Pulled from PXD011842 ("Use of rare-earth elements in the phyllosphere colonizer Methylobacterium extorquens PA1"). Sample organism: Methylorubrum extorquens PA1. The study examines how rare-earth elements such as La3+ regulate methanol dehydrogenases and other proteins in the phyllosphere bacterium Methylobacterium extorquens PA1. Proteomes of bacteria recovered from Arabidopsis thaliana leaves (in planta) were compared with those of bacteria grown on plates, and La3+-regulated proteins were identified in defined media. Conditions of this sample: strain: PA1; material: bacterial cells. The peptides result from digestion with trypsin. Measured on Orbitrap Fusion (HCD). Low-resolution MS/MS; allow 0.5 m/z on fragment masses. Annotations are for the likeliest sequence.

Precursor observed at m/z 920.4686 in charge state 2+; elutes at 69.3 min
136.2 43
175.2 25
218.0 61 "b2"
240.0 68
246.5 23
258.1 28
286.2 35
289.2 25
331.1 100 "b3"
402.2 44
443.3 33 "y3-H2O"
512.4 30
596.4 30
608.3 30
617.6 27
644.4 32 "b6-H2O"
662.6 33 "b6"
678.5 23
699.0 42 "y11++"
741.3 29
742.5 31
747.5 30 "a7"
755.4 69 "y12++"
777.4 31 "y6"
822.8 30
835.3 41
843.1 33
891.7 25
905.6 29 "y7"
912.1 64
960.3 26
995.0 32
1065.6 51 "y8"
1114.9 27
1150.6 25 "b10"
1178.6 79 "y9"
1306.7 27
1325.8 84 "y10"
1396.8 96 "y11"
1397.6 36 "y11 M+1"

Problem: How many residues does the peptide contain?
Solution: A total of 15 residues.

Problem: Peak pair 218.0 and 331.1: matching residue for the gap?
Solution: The spacing of 113.1 matches leucine or isoleucine (L/I), whose residue mass is 113.1.

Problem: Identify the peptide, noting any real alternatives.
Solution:
* GC[Carbamidomethyl]LIAFLC[Carbamidomethyl]QSQTWKK | secure, 99%

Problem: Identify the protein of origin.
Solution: DUF2147 domain-containing protein (KEC54_18765, A0AAX3WAI9), residues 149 to 163; number of other genes with the same peptide: 2.